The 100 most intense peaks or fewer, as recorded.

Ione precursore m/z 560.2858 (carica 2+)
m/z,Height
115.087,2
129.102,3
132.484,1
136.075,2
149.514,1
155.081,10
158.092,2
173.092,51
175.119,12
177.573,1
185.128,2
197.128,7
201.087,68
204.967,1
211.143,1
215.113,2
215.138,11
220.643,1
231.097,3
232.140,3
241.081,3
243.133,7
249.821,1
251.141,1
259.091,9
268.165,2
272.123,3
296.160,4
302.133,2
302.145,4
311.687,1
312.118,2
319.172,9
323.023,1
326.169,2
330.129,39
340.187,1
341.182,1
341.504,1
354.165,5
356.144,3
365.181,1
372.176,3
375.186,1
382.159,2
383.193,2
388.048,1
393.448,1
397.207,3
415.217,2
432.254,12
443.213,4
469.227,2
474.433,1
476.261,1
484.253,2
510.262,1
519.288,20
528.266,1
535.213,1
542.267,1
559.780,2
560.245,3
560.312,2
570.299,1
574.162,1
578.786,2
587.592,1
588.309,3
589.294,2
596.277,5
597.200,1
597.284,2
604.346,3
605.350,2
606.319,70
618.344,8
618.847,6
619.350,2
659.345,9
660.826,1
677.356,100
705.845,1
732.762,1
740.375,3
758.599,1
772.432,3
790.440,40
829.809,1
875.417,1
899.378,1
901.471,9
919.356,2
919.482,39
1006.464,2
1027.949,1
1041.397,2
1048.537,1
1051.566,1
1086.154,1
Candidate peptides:
#1 AEELASSLSGR: 0.99
Modified residues: none
Monoisotopic mass: 1118.5568 Da
Precursor error: +0.3 ppm
Share of listed intensity explained: 80%
Backbone bonds with an ion: 9 of 10
Source protein: Myosin-11 (MYH11, P35749)
Precursor neutral mass: 1118.557 Da
Order not shown by the fragments: A1-E2
Assignments: 677.356 (y7) | 606.319 (y6) | 201.087 (b2) | 173.092 (a2) | 790.440 (y8) | 919.482 (y9) | 330.129 (b3) | 519.288 (y5) | 432.254 (y4) | 175.119 (y1) | 215.138 (int(EL-CO)) | 901.471 (y9-H2O) | 659.345 (y7-H2O) | 319.172 (y3) | 259.091 (int(EE)) | 243.133 (int(EL)) | 354.165 (int(EEL-H2O)) | 302.145 (y3-NH3) | 443.213 (b4) | 232.140 (y2) | 372.176 (int(EEL)) | 588.309 (y6-H2O) | 241.081 (int(EE-H2O)) | 772.432 (y8-H2O) | 231.097 (int(EE-CO)) | 185.128 (int(LA)) | 415.217 (a4) | 215.113 (y2-NH3) | 158.092 (y1-NH3) | 312.118 (b3-H2O) | 589.294 (y6-NH3) | 302.133 (a3) | 251.141 (y5-H2O++) | 375.186 (int(SSLS))

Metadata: Origin (species): Homo sapiens. Sample details: clinical group: histologically normal; time: adult; material: urinary bladder; extract: SDS-PAGE gel protein fractionation; method: gel fractionation, LTQ Orbitrap Elite; fraction: 22. The experiment used HCD for fragmentation.